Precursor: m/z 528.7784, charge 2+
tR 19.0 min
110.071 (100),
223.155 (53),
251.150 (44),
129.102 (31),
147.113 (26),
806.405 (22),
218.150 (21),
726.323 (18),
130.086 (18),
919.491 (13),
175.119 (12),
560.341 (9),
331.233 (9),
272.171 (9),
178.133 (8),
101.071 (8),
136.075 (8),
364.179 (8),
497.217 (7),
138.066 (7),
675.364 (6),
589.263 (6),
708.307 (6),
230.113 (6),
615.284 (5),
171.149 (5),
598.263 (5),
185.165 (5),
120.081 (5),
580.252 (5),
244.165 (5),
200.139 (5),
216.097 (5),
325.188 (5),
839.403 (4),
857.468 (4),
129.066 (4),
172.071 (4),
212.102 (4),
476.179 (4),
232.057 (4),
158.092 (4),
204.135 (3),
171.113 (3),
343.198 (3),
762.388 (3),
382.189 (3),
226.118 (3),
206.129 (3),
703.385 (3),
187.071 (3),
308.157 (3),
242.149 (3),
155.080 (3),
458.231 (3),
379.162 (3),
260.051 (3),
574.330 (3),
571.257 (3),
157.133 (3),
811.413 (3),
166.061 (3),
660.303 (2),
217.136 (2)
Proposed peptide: HLMDTQLAK (confidence 0.99)
Formula: C45H77N13O14S
Monoisotopic mass: 1055.5434 Da
Mass error: -1.1 ppm
Explained intensity: 75%
Cleavages seen: 8 of 8
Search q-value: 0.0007
Measured neutral mass: 1055.542 Da
Residues whose order the peaks leave open: none
Identified fragments:
101.071 → imm Q
110.071 → imm H
129.102 → y1-H2O
130.086 → y1-NH3
147.113 → y1
200.139 → y2-H2O
212.102 → internal-TQ-H2O
218.150 → y2
223.155 → a2
230.113 → internal-TQ
242.149 → internal-QL
251.150 → b2
325.188 → internal-TQL-H2O
331.233 → y3
343.198 → internal-TQL
364.179 → b3-H2O
382.189 → b3
476.179 → internal-MDTQ
497.217 → b4
560.341 → y5
580.252 → b5-H2O
598.263 → b5
675.364 → y6
708.307 → b6-H2O
726.323 → b6
806.405 → y7
811.413 → a7
839.403 → b7
919.491 → y8

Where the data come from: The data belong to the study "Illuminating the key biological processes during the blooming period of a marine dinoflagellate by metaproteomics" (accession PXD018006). organism=Prorocentrum donghaiense. Recorded for this sample: material: cells (field phytoplankton); setting: coastal sea, dinoflagellate bloom area; extract: tryptic peptides, high-pH reversed-phase fraction. Cleaved with trypsin. The spectra come from Q Exactive HF, and fragmentation was by HCD.